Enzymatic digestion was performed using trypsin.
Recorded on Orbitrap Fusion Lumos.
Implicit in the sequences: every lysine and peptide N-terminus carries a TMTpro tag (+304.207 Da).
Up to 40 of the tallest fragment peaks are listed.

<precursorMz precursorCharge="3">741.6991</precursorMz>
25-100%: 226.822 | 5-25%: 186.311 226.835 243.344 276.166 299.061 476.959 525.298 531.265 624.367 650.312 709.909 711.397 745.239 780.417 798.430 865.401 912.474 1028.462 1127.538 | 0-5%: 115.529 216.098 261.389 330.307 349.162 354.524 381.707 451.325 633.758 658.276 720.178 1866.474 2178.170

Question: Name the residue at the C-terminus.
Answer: Arginine, symbol R.

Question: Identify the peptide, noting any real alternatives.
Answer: GYVSSNPSVYSQSTADTR
How sure: 99%

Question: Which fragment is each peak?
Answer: {"276.166": "y2", "1028.462": "y9", "912.474": "b6", "525.298": "b2", "624.367": "b3", "711.397": "b4", "865.401": "y8", "780.417": "b5-H2O", "798.430": "b5", "650.312": "y6", "1127.538": "y10", "216.098": "internal SQ"}

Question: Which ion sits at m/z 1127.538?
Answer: m/z 1127.538 is assigned as y10, that is, the last 10 residues (VYSQSTADTR), charge 1+.

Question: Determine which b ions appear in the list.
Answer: b2, b3, b4, b5 and b6.

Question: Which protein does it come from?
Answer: Subtilisin like serine protease (Bd2545, Q6MK66), residues 121 to 138.

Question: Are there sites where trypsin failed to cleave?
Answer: None present.